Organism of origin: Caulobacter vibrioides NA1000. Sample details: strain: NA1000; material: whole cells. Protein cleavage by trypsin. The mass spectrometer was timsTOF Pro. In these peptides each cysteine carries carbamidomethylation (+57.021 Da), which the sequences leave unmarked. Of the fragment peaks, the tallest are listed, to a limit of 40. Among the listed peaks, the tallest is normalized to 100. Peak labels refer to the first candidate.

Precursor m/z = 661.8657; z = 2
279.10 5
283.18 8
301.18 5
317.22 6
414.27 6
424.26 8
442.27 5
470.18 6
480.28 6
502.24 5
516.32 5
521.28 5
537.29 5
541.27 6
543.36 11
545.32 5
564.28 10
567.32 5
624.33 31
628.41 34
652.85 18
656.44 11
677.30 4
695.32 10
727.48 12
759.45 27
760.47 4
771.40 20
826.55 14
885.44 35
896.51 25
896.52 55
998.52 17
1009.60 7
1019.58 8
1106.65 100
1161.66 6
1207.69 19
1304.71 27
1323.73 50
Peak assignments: y9-NH3²⁺ = 545.32; b5 = 564.28; y5 = 628.41; precursor-H2O²⁺ = 652.85; b6-H2O = 677.30; b6 = 695.32; y6 = 759.45; y7 = 896.52; y8 = 1009.60; y9 = 1106.65; y10 = 1207.69
Possible sequences:
* DTPIHMLNLIR: 0.99
PTMs: none
Error: -0.6 ppm
Bonds covered: 6 of 10
From protein: DUF1330 domain-containing protein (CCNA_03572, A0A0H3CCJ9)
Location: 20-30
Organism: Caulobacter vibrioides
Neutral mass: 1321.717 Da